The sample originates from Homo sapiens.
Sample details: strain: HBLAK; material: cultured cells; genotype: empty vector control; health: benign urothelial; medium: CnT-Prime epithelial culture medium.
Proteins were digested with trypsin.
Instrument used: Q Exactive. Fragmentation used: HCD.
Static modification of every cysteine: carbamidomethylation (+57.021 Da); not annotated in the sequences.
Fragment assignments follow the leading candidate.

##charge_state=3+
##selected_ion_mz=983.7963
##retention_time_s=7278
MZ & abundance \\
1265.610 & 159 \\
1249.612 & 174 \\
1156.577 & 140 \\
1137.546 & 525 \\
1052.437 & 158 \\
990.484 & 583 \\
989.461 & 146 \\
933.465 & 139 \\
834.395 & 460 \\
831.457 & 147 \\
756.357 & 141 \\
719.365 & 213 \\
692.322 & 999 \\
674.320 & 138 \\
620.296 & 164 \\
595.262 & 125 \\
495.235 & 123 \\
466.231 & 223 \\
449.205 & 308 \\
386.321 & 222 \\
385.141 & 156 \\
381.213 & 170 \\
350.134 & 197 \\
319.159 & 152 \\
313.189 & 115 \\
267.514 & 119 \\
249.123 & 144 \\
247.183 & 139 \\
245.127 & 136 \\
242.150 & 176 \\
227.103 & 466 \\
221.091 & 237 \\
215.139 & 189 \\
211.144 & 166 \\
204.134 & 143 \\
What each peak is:
| m/z | ion |
|---|---|
| 620.296 | y5 |
| 719.365 | y6 +V |
| 834.395 | y7 +D |
| 933.465 | y8 +V |
| 990.484 | y9 +G |
| 1137.546 | y10 +F |
| 1265.610 | y11 +Q |
| 385.141 | b4-H2O |
Best candidate: GSEESPPCEILSGDIIQFGVDVTENTR
Assignment confidence: 0.90
Monoisotopic mass: 2948.3709 Da; Intensity explained: 30%; Bonds covered: 7 of 26; Protein's organism: Homo sapiens